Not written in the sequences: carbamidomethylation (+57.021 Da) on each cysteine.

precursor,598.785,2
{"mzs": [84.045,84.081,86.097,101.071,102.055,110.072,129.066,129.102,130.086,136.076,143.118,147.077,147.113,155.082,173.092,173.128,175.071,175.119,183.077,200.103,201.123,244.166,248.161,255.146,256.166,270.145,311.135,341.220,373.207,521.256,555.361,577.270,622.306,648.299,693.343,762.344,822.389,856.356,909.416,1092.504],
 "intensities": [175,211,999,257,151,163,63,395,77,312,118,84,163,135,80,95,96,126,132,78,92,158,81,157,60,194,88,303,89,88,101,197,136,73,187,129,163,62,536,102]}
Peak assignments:
  84.05 E-H2O immonium
  84.08 K-NH3 immonium
  86.10 L/I immonium
  102.06 E immonium
  129.10 y1-H2O
  130.09 y1-NH3
  147.08 a2
  147.11 y1
  155.08 AT-H2O internal
  173.09 AT internal
  173.13 SI-CO internal
  175.07 b2
  201.12 SI internal
  248.16 y2
  270.15 b3-H2O
  521.26 y5
  622.31 y6
  693.34 y7
  822.39 y8
  909.42 y9
  1092.50 y11-NH3
Peptide call: SSISEATGSETK - near certain, 99%
PTMs: none | Chemical formula: C47H81N13O23 | Calculated monoisotopic mass: 1195.5568 Da | Explained intensity: 61% | Cleavages seen: 8 of 11 | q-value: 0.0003 | Protein's organism: Mus musculus | Neutral mass: 1195.555 Da | Termini: one end was not made by the enzyme

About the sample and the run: Species of origin: Mus musculus. Sample conditions: strain: NOD; material: pancreatic islets. Peptides were produced with trypsin as the protease. Spectrometer: timsTOF. Charge deconvolution was applied to those fragments whose charge was readable.